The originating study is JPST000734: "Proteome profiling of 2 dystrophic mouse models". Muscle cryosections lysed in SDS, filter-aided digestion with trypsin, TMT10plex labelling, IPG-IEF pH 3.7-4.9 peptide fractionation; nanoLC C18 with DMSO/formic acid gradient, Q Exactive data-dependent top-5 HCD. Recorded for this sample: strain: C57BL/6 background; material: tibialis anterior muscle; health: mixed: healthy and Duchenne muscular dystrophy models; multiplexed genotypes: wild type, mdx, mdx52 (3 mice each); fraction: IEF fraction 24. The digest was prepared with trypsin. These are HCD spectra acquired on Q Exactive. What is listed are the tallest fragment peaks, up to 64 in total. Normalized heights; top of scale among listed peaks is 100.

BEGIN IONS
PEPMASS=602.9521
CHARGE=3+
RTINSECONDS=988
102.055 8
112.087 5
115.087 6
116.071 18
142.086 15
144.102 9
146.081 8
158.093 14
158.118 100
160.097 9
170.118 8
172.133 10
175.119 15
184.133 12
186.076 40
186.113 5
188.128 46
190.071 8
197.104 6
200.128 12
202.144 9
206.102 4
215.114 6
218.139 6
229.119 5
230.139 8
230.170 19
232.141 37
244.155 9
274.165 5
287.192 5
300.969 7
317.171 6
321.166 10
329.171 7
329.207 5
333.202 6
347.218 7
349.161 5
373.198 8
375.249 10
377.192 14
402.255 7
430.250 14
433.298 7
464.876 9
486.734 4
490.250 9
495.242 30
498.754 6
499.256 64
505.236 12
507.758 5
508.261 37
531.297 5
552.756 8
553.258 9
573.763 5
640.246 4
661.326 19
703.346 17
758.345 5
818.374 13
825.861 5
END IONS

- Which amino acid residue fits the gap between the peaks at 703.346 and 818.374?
  Gap: 115.028 | Match: aspartate (D) | Residue mass: 115.027

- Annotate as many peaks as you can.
  175.119  y1 +R
232.141  y2 +G
505.236  y5 +GSE
661.326  y7 +GV
495.242  y10 2+ +GRD
552.756  y11 2+ +D
287.192  b1 +(tmt)-G
430.250  b2 +E(me)
531.297  b3 +T
703.346  b5 +GD
818.374  b6 +D
573.763  b9 2+ +GRD
158.093  y1-NH3
215.114  y2-NH3
758.345  y8-H2O
402.255  a2
102.055  imm(E)
112.087  imm(R-NH3)
230.170  tag ion
553.258  y11 2+ 13C

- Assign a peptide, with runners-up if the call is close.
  {"(tmt)-GE(me)TGDDGRDGVGSEGR": 0.90}

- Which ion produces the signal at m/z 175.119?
  The ion at m/z 175.119 is y1, corresponding to the last residue (R), charge 1+.